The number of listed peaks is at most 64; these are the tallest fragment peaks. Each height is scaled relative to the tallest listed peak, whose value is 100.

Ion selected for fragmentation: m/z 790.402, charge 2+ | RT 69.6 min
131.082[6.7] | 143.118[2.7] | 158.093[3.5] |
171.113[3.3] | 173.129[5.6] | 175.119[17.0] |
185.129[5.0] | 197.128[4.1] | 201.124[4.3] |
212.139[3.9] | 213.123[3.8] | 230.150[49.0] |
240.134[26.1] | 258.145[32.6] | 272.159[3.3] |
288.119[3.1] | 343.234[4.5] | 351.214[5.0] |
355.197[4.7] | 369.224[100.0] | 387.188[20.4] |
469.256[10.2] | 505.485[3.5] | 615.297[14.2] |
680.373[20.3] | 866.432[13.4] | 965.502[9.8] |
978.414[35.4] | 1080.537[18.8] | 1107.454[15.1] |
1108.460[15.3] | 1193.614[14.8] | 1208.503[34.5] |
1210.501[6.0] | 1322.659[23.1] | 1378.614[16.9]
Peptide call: (cam)-TVELDVADVPDPPR (favoured, 70%)
Ions assigned:
131.082[6.7] a1 | 143.118[2.7] VA-CO internal | 158.093[3.5] y1-NH3 |
171.113[3.3] VA internal | 173.129[5.6] unassigned | 175.119[17.0] y1 |
185.129[5.0] unassigned | 197.128[4.1] VP internal | 201.124[4.3] unassigned |
212.139[3.9] unassigned | 213.123[3.8] unassigned | 230.150[49.0] a2 |
240.134[26.1] b2-H2O | 258.145[32.6] b2 | 272.159[3.3] unassigned |
288.119[3.1] unassigned | 343.234[4.5] unassigned | 351.214[5.0] y3-H2O |
355.197[4.7] unassigned | 369.224[100.0] y3 | 387.188[20.4] b3 |
469.256[10.2] unassigned | 505.485[3.5] unassigned | 615.297[14.2] b5 |
680.373[20.3] y6 | 866.432[13.4] y8 | 965.502[9.8] y9 |
978.414[35.4] unassigned | 1080.537[18.8] y10 | 1107.454[15.1] unassigned |
1108.460[15.3] unassigned | 1193.614[14.8] y11 | 1208.503[34.5] unassigned |
1210.501[6.0] unassigned | 1322.659[23.1] y12 | 1378.614[16.9] unassigned

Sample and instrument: Material from Mus musculus was analysed. Laser microdissection of type I and II soleus fiber sarcoplasm; formic acid lysis, reduction/alkylation, tryptic digestion; ~200 ng peptides on UltiMate 3000 nano LC coupled to Q Exactive, label-free DDA; Mascot search, spectral counting. Cleavage enzyme: trypsin. Tandem mass spectra were obtained on Q Exactive.